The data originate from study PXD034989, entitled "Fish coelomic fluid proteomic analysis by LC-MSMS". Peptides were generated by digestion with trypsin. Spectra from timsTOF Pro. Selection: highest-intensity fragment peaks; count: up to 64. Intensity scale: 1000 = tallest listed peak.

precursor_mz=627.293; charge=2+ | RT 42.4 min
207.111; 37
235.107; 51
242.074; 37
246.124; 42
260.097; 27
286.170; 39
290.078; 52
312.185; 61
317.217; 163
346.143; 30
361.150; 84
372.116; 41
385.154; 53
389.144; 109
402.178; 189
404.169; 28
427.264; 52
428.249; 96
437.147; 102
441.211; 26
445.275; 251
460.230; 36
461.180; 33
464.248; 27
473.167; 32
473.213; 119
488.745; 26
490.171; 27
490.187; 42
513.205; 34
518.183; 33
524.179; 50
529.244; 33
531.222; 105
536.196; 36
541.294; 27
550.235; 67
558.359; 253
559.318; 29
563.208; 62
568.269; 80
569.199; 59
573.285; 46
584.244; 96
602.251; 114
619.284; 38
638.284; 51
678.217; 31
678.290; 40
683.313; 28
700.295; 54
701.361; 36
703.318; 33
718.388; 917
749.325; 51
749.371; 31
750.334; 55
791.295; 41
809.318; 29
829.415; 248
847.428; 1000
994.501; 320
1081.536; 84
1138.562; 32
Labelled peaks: int. SF-CO 207.11, int. SF 235.11, b3-H2O 242.07, int. EC(+57.02) 290.08, y3 317.22, b4-H2O 389.14, int. C(+57.02)IQ 402.18, y4-H2O 427.26, y4-NH3 428.25, int. FEC(+57.02) 437.15, y4 445.28, int. C(+57.02)IQA 473.21, y8-H2O^2 488.75, b5-H2O 518.18, int. SFEC(+57.02) 524.18, int. EC(+57.02)IQ 531.22, b5 536.20, int. FEC(+57.02)I 550.24, y5 558.36, b6-H2O 678.22, y6-NH3 701.36, y6 718.39, b7-H2O 791.30, b7 809.32, y7-H2O 829.42, y7 847.43, y8 994.50, y9 1081.54, y10 1138.56
Shortlist:
1. DGSFEC(+57.02)IQAVK (confidence 99%)
PTMs: carbamidomethylation on C6
Elemental formula: C53H84N14O19S
Calculated monoisotopic mass: 1252.5758 Da
Cleavages seen: 8 of 10
Observed mass: 1252.571 Da
Residues the ladder does not order: A9-K11